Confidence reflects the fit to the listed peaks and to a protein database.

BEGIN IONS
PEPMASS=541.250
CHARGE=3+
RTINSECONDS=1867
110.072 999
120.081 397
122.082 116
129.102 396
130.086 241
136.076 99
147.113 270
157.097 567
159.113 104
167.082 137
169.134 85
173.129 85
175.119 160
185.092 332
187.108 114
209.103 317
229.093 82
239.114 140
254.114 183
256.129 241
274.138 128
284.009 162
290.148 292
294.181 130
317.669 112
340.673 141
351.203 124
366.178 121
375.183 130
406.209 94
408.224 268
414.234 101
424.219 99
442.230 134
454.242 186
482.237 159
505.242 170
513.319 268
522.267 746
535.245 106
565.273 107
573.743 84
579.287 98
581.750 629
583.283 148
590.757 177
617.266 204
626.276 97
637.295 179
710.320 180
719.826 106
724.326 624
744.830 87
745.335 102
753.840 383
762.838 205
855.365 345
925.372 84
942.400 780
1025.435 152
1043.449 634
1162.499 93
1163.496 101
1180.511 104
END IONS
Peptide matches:
#1 PSSVAHTSMSDNGGFK	99%
Modifications: none
Monoisotopic mass: 1620.7202 Da
Explained intensity: 84%
From protein: U5 small nuclear ribonucleoprotein TSSC4 (TSSC4, Q9Y5U2)
Residues: 108-123
Residues the ladder does not order: S3-V4
What each peak is: 110.072: immonium H, 120.081: immonium F, 129.102: y1-18, 130.086: y1-17, 147.113: y1, 157.097: a2, 159.113: SV-28 internal, 167.082: b2-18, 185.092: b2, 187.108: SV internal, 209.103: AH internal, 229.093: NGG internal, 239.114: HT internal, 254.114: b3-18, 256.129: SSV-18 internal, 274.138: SSV internal, 290.148: b6^2+, 294.181: y2, 340.673: b7^2+, 351.203: y3, 375.183: b8-18^2+, 408.224: y4, 414.234: a5, 424.219: b5-18, 442.230: b5, 505.242: y5-17, 522.267: y5, 535.245: prec-18^3+, 579.287: b6, 581.750: y11-18^2+, 590.757: y11^2+, 617.266: y12-18^2+, 626.276: y12^2+, 637.295: y6, 710.320: y14-18^2+, 724.326: y7, 753.840: y15-18^2+, 762.838: y15^2+, 855.365: y8, 925.372: y9-17, 942.400: y9, 1025.435: y10-18, 1043.449: y10, 1162.499: y11-18, 1163.496: y11-18 iso1, 1180.511: y11

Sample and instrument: The sample comes from Homo sapiens. Fragmentation was done with HCD.